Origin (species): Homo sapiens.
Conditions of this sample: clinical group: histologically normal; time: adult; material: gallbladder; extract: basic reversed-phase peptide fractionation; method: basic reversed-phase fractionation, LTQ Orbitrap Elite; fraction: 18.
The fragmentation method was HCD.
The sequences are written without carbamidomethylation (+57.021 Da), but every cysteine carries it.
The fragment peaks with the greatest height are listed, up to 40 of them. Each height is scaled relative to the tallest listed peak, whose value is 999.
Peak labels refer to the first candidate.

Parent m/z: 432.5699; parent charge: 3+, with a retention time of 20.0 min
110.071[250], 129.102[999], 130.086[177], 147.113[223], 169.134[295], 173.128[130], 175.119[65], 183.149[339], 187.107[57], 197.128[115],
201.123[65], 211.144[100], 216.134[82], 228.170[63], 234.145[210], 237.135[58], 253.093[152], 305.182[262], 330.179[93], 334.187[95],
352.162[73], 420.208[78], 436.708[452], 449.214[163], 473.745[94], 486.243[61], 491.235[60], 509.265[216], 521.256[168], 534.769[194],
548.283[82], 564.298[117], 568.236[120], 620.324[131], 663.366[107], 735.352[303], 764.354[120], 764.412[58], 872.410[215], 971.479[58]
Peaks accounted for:
y1: 147.113
y2: 234.145
y3: 305.182
y4: 420.208
y5: 521.256
y6: 620.324
y7: 735.352
y8: 872.410
y8^2: 436.708
y9: 971.479
y9^2: 486.243
y10^2: 534.769
b2: 228.170
y1-H2O: 129.102
y1-NH3: 130.086
y2-H2O: 216.134
b2-NH3: 211.144
b6-NH3^2: 330.179
int. VP-CO: 169.134
int. VT-CO: 173.128
int. VP: 197.128
int. VT: 201.123
int. VH: 237.135
int. HD: 253.093
int. PVH: 334.187
int. VHD: 352.162
int. PVHD: 449.214
int. PVHDV: 548.283
imm H: 110.071
Sequence: KVPVHDVTDASK (confidence 99%)
PTMs: none
Formula: C56H94N16O19
Mass error: -0.2 ppm
Intensity explained: 80%
From protein: Filamin-A (FLNA, P21333)
Organism: Homo sapiens
Residues whose order the peaks leave open: K1-V2